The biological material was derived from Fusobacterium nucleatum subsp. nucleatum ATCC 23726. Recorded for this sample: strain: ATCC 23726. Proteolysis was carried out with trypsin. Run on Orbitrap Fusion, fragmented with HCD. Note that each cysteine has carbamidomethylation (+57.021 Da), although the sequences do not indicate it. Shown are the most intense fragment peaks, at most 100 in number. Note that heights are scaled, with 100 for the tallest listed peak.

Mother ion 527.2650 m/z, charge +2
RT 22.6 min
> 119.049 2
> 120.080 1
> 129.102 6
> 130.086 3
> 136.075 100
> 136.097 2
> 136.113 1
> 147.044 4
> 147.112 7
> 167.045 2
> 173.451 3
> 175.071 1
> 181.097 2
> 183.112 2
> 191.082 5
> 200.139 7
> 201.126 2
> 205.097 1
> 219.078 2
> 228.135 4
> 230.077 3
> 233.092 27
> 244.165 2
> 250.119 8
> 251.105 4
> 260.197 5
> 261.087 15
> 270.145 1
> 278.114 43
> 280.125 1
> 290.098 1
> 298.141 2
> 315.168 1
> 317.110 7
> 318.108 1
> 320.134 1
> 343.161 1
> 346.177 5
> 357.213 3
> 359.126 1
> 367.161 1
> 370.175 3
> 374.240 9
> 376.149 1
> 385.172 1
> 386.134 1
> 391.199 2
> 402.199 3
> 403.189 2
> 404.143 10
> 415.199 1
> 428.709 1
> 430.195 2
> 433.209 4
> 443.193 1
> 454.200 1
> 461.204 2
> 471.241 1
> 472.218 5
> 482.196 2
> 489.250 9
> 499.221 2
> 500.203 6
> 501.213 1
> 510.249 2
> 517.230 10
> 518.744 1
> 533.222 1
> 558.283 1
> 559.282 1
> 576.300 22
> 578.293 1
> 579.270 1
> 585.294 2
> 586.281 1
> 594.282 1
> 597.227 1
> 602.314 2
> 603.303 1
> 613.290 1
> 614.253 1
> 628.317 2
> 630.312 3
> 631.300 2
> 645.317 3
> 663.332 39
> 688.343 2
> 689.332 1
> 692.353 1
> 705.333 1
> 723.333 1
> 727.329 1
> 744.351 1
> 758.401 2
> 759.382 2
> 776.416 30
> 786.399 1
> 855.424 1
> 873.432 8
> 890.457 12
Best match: YNLSSDNIK
P(correct): 0.99
Modifications: none | Formula: C45H72N12O17 | Monoisotopic mass: 1052.5138 Da | Share of listed intensity explained: 68% | Protein: S-adenosylmethionine synthase (metK, Q8RGE5) | Protein positions: 210-218 | Taxon: Fusobacterium nucleatum | Observed mass: 1052.515 Da | Order taken from the database: S5-D6
Assignments: 129.102 = y1-H2O; 130.086 = y1-NH3; 136.075 = imm Y; 147.112 = y1; 175.071 = int(SS); 200.139 = int(NL-CO); 228.135 = int(NL); 230.077 = int(DN); 250.119 = a2; 260.197 = y2; 261.087 = b2-NH3; 278.114 = b2; 290.098 = int(SSD); 315.168 = int(NLS); 317.110 = int(SDN); 343.161 = int(DNI); 357.213 = y3-NH3; 374.240 = y3; 391.199 = b3; 402.199 = int(NLSS); 404.143 = int(SSDN); 430.195 = int(SDNI); 461.204 = b4-NH3; 576.300 = y5; 645.317 = y6-H2O; 663.332 = y6; 758.401 = y7-H2O; 759.382 = y7-NH3; 776.416 = y7; 873.432 = y8-NH3; 890.457 = y8